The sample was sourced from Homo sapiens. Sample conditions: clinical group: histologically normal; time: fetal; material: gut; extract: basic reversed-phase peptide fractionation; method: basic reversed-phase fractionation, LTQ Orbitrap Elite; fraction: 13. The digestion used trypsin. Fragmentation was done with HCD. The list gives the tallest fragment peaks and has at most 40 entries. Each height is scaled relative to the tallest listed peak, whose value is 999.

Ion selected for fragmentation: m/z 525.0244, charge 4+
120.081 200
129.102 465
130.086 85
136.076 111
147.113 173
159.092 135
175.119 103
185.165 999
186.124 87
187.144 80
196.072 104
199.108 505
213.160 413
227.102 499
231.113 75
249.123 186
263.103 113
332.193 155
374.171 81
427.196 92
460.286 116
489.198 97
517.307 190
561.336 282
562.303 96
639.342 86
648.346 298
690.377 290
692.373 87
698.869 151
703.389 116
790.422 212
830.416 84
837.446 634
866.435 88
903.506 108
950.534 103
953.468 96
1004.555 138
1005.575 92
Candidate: VLPEFDTPGHTLSWGKGQK
Probability: 0.99
Molecular formula: C96H145N25O28
Theoretical neutral mass: 2096.0691 Da
Mass error: -0.3 ppm
From protein: Beta-hexosaminidase subunit beta (HEXB, P07686)
Residues: 285-303
Protein's organism: Homo sapiens
Neutral mass: 2096.068 Da
Order not shown by the fragments: V1-L2, P3-D6, P8-H10, G17-Q18
Fragment assignments: y1 at 147.113, y3 at 332.193, y4 at 460.286, y5 at 517.307, y6 at 703.389, y7 at 790.422, y8 at 903.506, y9 at 1004.555, y12++ at 648.346, y13++ at 698.869, b2 at 213.160, y1-H2O at 129.102, y1-NH3 at 130.086, y10-H2O++ at 562.303, y12-H2O++ at 639.342, a2 at 185.165, int. GK at 186.124, int. TP at 199.108, int. PE at 227.102, int. FD at 263.103, int. PEF at 374.171, int. PEFD at 489.198, Imm-F at 120.081, Imm-W at 159.092